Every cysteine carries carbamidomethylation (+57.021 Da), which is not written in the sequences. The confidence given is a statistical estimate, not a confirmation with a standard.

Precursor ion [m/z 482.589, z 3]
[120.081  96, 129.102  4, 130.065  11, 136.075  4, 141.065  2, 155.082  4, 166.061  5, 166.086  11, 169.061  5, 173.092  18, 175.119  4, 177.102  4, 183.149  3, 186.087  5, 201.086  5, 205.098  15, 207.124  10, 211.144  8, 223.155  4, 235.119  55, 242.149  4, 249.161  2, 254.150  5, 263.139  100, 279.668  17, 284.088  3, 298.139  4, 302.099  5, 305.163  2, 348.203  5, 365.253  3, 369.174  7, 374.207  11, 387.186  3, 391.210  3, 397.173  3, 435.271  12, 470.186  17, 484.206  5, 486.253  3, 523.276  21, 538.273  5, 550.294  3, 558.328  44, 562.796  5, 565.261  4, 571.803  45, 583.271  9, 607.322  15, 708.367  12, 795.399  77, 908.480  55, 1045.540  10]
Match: FGVPHISTGDLFR, 99%
Calculated monoisotopic mass: 1444.7463 Da; Backbone bonds with an ion: 11 of 12; Observed mass: 1444.745 Da; Residues whose order the peaks leave open: F1-G2
Annotated peaks: 120.081: F immonium, 175.119: y1, 177.102: a2, 205.098: b2, 207.124: PH-CO internal, 235.119: PH internal, 254.150: GVP internal, 305.163: y2-NH3, 348.203: PHI internal, 387.186: TGDL internal, 391.210: GVPH internal, 435.271: y3, 523.276: y9²⁺, 538.273: b5, 550.294: y4, 562.796: b11²⁺, 571.803: y10²⁺, 607.322: y5, 708.367: y6, 795.399: y7, 908.480: y8, 1045.540: y9

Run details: Proteolysis: trypsin. Peptides were fragmented with HCD and the spectra were recorded on Q Exactive.